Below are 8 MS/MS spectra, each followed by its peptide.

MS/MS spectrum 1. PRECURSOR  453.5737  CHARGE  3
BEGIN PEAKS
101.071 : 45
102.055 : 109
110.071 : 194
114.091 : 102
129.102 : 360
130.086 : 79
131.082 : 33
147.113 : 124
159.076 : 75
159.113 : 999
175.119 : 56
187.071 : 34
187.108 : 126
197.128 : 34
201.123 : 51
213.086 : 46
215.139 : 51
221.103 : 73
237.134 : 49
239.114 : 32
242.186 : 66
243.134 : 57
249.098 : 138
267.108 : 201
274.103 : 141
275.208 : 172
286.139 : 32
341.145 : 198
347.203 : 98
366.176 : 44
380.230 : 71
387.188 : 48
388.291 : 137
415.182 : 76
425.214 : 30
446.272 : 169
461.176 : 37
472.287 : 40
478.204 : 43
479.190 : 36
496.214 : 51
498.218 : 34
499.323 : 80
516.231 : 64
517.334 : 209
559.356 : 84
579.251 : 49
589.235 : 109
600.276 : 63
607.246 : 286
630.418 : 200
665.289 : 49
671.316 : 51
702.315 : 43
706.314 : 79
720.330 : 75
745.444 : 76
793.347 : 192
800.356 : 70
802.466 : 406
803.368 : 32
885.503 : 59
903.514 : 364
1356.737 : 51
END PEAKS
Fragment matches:
imm. H 110.071
y4 446.272
imm. E 102.055
y3 347.203
y5 559.356
b7 800.356
b5 600.276
y1 175.119
b6 671.316
b2 237.134
Putative peptide: HVYAEAEIVTAR
Confidence: strong, 90%
Precursor mass error: +0.2 ppm
Backbone bonds with an ion: 7 of 11
Order not fixed by the main ion series: H1-V2, Y3-E5, T10-A11

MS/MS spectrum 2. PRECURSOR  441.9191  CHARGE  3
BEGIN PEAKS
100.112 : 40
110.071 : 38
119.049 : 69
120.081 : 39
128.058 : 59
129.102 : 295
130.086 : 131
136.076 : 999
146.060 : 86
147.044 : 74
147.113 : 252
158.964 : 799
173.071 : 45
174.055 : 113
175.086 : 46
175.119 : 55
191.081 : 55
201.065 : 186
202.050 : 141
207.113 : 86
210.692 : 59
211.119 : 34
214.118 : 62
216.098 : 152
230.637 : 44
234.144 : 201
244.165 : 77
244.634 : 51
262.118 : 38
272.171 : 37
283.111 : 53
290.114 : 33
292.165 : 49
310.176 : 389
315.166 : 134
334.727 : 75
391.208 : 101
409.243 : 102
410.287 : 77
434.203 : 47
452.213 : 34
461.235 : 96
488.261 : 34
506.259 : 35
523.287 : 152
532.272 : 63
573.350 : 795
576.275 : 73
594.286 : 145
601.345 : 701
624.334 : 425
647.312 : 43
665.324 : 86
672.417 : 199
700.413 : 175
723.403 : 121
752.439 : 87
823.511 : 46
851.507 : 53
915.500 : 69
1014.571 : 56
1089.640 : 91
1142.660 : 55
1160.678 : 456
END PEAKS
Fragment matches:
imm. Y 136.076
a5 573.350
b5 601.345
y10 1160.678
y5 624.334
y2 310.176
y1-H2O 129.102
y1 147.113
a6 672.417
b6 700.413
int(TN) 216.098
y4 523.287
int(VTN) 315.166
y1-NH3 130.086
y6 723.403
y3 409.243
b3 391.208
y9 1089.640
a2 207.113
b8 915.500
int(NV) 214.118
b9 1014.571
y10-H2O 1142.660
b4²⁺ 244.634
y2-H2O 292.165
y4-NH3 506.259
b4 488.261
Putative peptide: YARPIVTNVYK
Confidence: very strong, 99%
Precursor mass error: +0.6 ppm
Backbone bonds with an ion: 10 of 10
Order not fixed by the main ion series: none

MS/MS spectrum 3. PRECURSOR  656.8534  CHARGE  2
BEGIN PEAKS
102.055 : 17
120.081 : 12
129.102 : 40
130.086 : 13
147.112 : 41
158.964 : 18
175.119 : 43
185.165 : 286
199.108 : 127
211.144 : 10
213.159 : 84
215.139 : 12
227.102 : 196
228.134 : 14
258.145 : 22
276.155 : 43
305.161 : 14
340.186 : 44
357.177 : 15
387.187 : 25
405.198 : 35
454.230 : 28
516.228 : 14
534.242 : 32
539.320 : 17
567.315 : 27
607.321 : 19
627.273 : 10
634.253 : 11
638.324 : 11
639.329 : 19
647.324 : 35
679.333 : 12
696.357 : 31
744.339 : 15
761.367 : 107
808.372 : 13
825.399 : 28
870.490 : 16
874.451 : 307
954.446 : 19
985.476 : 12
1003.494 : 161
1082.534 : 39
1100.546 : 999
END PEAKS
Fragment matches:
y9 1100.546
y7 874.451
a2 185.165
int(PE) 227.102
y8 1003.494
int(PE-CO) 199.108
y6 761.367
b2 213.159
int(LPE) 340.186
y2 276.155
y1 147.112
y1-H2O 129.102
y9-H2O 1082.534
y3 405.198
y5 647.324
y4 534.242
int(PELNLE) 696.357
int(PELN) 454.230
int(PELNL) 567.315
y3-H2O 387.187
y2-H2O 258.145
y10²⁺ 607.321
imm. E 102.055
y6-NH3 744.339
int(ELN) 357.177
y4-H2O 516.228
int(LN) 228.134
y1-NH3 130.086
y8-H2O 985.476
int(LP) 211.144
Putative peptide: VLPELNLEEEK
Confidence: very strong, 99%
Precursor mass error: +0.0 ppm
Backbone bonds with an ion: 10 of 10
Order not fixed by the main ion series: none

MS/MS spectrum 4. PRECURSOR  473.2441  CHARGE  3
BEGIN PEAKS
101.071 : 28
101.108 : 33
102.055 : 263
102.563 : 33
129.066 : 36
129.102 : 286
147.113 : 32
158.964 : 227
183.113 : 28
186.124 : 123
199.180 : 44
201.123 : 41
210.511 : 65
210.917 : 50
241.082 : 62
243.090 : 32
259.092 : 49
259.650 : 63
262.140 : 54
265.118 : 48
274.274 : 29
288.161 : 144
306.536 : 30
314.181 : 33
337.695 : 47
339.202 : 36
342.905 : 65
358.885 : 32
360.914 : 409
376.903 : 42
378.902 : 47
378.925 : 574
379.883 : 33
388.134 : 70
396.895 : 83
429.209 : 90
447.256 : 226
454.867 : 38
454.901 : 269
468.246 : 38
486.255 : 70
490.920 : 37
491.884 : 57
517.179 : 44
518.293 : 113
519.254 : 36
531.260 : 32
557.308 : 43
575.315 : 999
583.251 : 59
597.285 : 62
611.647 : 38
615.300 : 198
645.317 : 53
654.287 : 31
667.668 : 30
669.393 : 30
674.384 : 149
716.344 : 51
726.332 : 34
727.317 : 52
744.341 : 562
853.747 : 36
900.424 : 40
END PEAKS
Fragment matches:
y6 575.315
b6 744.341
y1-H2O 129.102
imm. E 102.055
y4 447.256
b5 615.300
y7 674.384
y6²⁺ 288.161
int(GK) 186.124
y5 518.293
int(EEE) 388.134
b4 486.255
y5²⁺ 259.650
int(EE-H2O) 241.082
b5-H2O 597.285
y2 262.140
y12²⁺ 645.317
b6-NH3 727.317
a6 716.344
int(EE) 259.092
y7²⁺ 337.695
int(EEEE) 517.179
y6-H2O 557.308
b8 900.424
b4-H2O 468.246
int(GA) 129.066
b3-H2O 339.202
b6-H2O 726.332
a1 101.108
int(GAGK) 314.181
y10²⁺ 531.260
y1 147.113
int(GA-CO) 101.071
Putative peptide: KVEEEEVGAGKDK
Confidence: very strong, 99%
Precursor mass error: +0.6 ppm
Backbone bonds with an ion: 10 of 12
Order not fixed by the main ion series: V2-E3, G10-K11

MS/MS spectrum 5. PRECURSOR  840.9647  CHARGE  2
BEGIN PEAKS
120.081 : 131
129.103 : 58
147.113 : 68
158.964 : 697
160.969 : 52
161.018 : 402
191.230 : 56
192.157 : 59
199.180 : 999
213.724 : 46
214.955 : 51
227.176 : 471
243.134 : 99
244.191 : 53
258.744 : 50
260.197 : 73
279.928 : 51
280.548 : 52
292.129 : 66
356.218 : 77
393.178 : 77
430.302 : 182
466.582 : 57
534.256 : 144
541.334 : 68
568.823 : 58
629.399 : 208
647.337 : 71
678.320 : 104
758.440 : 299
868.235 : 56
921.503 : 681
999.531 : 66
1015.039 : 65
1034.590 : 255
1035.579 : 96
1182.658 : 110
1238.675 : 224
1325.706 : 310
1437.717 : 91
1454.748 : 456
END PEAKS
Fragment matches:
a2 199.180
y8 921.503
b2 227.176
y13 1454.748
y12 1325.706
y7 758.440
y9 1034.590
y11 1238.675
y6 629.399
y4 430.302
imm. F 120.081
int(IE) 243.134
y13-NH3 1437.717
b3 356.218
y2 260.197
b6 647.337
y5-NH3 541.334
y1 147.113
int(SGF) 292.129
y1-H2O 129.103
Putative peptide: IIESGFIYEAQGILK
Confidence: very strong, 99%
Precursor mass error: +0.8 ppm
Backbone bonds with an ion: 10 of 14
Order not fixed by the main ion series: G5-F6, A10-Q11, G12-I13

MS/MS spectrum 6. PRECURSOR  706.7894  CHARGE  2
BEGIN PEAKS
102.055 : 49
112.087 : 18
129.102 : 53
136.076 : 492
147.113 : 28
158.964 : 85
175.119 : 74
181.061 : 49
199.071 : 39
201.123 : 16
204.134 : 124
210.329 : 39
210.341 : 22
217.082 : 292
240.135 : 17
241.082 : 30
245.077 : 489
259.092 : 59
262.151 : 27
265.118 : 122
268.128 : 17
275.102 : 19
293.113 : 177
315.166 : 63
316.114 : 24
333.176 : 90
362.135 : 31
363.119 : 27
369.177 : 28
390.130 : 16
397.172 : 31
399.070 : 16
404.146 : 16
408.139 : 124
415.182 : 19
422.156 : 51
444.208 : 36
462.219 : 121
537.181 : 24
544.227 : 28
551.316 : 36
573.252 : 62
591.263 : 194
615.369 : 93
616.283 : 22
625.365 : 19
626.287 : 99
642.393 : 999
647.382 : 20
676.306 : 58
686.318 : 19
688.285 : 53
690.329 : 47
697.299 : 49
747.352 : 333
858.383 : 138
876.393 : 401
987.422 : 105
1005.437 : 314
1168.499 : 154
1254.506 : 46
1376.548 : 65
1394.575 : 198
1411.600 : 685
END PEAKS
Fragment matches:
imm. Y 136.076
b2 245.077
y8 876.393
y7 747.352
y9 1005.437
a2 217.082
y5 591.263
int(EY) 293.113
y10 1168.499
y8-H2O 858.383
y2 204.134
b3 408.139
int(EY-CO) 265.118
y4 462.219
y9-H2O 987.422
y3 333.176
y3-H2O 315.166
y5-H2O 573.252
int(EE) 259.092
y1-H2O 129.102
int(EYE) 422.156
imm. E 102.055
y6 690.329
y4-H2O 444.208
int(EE-H2O) 241.082
y1 147.113
int(EEG) 316.114
b4 537.181
int(EEGV) 415.182
int(EY-H2O) 275.102
b3-H2O 390.130
int(EYE-H2O) 404.146
Putative peptide: DEYEEGVEEEGK
Confidence: very strong, 99%
Precursor mass error: +1.1 ppm
Backbone bonds with an ion: 10 of 11
Order not fixed by the main ion series: D1-E2

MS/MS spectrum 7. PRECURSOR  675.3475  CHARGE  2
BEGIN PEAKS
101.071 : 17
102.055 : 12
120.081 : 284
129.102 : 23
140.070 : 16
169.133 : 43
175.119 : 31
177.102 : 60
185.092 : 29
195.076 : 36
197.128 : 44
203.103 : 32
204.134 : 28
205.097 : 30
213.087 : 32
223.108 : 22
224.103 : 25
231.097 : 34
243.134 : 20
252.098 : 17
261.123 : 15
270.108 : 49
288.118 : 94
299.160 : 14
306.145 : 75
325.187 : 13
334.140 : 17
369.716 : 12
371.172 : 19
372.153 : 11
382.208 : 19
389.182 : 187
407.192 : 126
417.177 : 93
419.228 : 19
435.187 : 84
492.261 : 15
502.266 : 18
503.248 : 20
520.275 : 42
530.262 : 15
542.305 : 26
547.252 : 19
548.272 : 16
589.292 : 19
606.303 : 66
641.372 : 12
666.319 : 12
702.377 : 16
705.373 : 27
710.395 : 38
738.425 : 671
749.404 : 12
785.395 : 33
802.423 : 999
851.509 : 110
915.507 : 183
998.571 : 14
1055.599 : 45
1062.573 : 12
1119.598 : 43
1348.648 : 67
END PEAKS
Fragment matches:
y7 802.423
y7-CH4SO 738.425
imm. F 120.081
y8 915.507
a4 407.192
y8-CH4SO 851.509
b3 288.118
b4-H2O 417.177
b4 435.187
int(TGF) 306.145
y5 606.303
int(GF-CO) 177.102
b3-H2O 270.108
y10-CH4SO 1055.599
int(PV) 197.128
int(PV-CO) 169.133
y10 1119.598
a5 520.275
b2 231.097
y7-NH3 785.395
b2-H2O 213.087
a2 203.103
y1 175.119
int(GF) 205.097
y6 705.373
y5-CH4SO 542.305
int(TGFL) 419.228
int(PVNA) 382.208
b5 548.272
y4 492.261
b5-H2O 530.262
y9-CH4SO 998.571
y9 1062.573
y6-CH4SO 641.372
a1 102.055
Putative peptide: ETGFLPVNAM[Oxidation]VR
Confidence: very strong, 99%
Precursor mass error: -0.4 ppm
Backbone bonds with an ion: 8 of 11
Order not fixed by the main ion series: E1-T2, A9-V11

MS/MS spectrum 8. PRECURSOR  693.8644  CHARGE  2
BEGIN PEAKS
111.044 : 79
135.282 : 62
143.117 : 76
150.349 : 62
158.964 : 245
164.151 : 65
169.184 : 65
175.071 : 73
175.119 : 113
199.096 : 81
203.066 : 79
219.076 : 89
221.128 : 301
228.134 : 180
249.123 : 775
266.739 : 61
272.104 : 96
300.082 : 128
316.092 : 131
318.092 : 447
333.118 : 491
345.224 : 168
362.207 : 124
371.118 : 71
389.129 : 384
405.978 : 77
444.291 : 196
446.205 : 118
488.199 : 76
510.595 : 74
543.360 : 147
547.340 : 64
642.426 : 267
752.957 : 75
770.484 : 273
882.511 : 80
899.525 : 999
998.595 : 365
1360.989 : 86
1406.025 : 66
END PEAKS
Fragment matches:
y8 899.525
b3 318.092
b4 389.129
y9 998.595
y7 770.484
y6 642.426
y4 444.291
int(QV) 228.134
y3 345.224
y5 543.360
b3-H2O 300.082
y1 175.119
y8-NH3 882.511
b2 203.066
b5 488.199
a2 175.071
b4-H2O 371.118
Putative peptide: DSDAVEQVVVGLR
Confidence: very strong, 99%
Precursor mass error: -0.6 ppm
Backbone bonds with an ion: 10 of 12
Order not fixed by the main ion series: D1-S2, G11-L12

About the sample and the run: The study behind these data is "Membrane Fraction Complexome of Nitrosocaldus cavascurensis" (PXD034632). The material is from Candidatus Nitrosocaldus cavascurensis. The protease used was trypsin. Source instrument: Q Exactive HF. Processing: isotope clusters collapsed and converted to charge 1; other peaks left as measured.